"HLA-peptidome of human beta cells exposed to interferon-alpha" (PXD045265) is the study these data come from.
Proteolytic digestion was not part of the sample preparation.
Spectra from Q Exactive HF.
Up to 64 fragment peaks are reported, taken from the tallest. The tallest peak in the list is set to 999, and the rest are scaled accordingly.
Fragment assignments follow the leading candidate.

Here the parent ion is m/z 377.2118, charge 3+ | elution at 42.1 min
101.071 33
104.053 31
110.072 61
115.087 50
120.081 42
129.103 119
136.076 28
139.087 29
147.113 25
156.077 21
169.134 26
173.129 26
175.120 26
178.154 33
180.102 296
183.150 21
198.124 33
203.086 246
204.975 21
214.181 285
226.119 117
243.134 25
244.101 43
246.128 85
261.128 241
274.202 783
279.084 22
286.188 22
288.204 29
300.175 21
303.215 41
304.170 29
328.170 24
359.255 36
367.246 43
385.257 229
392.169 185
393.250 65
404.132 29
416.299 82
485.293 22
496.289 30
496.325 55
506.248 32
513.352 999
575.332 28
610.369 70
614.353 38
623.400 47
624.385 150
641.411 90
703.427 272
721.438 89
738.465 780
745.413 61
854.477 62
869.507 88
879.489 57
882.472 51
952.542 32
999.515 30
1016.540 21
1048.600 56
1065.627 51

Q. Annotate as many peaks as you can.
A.
  147.11 y1 +K
  303.22 y2 +R
  416.30 y3 +L
  513.35 y4 +P
  641.41 y5 +Q
  738.47 y6 +P
  869.51 y7 +M
  1016.54 y8 +M[+15.9949]
  261.13 b2 +LM[+15.9949]
  392.17 b3 +M
  129.10 y1-H2O
  286.19 y2-NH3
  496.33 y4-NH3
  624.39 y5-NH3
  721.44 y6-NH3
  952.54 y8-CH4SO
  999.52 y8-NH3
  328.17 b3-CH4SO
  198.12 internal PQ-CO
  226.12 internal PQ
  279.08 internal M[+15.9949]M
  367.25 internal PLR
  101.07 imm Q
  104.05 imm M

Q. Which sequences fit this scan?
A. LM[+15.9949]MPQPLRK, 99%